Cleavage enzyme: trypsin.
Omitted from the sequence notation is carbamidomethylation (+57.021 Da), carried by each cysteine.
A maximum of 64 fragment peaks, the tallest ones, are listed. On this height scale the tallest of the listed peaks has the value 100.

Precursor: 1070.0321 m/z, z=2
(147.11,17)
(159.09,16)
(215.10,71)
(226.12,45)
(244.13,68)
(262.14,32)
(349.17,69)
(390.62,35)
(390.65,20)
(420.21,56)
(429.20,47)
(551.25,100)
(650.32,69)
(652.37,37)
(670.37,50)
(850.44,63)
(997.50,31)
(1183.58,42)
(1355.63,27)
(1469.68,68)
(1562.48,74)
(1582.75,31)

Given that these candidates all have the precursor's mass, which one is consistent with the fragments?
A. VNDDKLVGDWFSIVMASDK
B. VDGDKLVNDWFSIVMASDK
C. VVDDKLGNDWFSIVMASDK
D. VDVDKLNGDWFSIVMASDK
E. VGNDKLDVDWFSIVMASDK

Answer: D
The b and y ions that match come to 10 for A, 10 for B, 13 for C, 15 for D and 9 for E.

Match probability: 90%
Assigned peaks: 147.11 = y1, 159.09 = imm. W, 215.10 = b2, 244.13 = y2-18, 262.14 = y2, 349.17 = y3, 420.21 = y4, 429.20 = b4, 551.25 = y5, 650.32 = y6, 652.37 = b6-18, 670.37 = b6, 850.44 = y8, 997.50 = y9, 1183.58 = y10, 1355.63 = y12, 1469.68 = y13, 1582.75 = y14